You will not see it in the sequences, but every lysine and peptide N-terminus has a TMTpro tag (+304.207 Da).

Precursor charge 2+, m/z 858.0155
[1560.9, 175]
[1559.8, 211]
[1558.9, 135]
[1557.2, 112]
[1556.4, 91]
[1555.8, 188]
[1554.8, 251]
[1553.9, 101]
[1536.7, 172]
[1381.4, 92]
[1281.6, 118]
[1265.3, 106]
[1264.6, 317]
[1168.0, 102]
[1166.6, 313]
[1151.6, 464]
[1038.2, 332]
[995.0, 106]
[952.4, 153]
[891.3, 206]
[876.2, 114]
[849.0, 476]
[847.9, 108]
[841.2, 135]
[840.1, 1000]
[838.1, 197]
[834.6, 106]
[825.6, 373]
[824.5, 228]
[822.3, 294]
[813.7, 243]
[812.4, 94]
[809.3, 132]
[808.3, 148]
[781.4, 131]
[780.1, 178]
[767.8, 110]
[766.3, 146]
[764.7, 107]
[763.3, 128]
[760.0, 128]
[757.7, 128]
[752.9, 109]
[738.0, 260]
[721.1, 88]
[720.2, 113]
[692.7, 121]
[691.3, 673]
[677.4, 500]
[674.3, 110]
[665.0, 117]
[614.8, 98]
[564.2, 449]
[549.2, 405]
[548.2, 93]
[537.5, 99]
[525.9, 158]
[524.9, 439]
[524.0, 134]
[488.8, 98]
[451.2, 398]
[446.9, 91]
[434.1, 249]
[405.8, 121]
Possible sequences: {"EDTLQFLIK": 0.99}
Molecular formula: C67[13C]14H133N13[15N]4O22
Bond coverage: 7 of 8
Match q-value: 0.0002
From protein: Condensin complex subunit 1 (NCAPD2, Q15021)
Position in protein: 79-87
Taxon: Homo sapiens
Measured neutral mass: 1714.016 Da
Stretches of unproven order: T3-L4
Assigned peaks: b1 at 434.1; y1 at 451.2; b2 at 549.2; y2 at 564.2; y3 at 677.4; b4 at 763.3; y4 at 824.5; prec-H2O++ at 849.0; b5 at 891.3; y5 at 952.4; b7 at 1151.6; y7 at 1166.6; b8 at 1264.6; y8 at 1281.6

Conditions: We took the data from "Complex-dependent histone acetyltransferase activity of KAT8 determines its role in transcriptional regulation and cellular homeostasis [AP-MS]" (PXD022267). The specimen is from Homo sapiens. Experimental condition: strain: THP-1; material: cells, anti-FLAG immunoprecipitate; treatment: anti-FLAG pull-down; mixed bait: parental, FLAG-KANSL2, FLAG-KANSL3, FLAG-KAT8. Enzyme used for proteolysis: trypsin. Acquired on Orbitrap Fusion Lumos with CID. The fragment scans are low resolution (about ±0.5 m/z).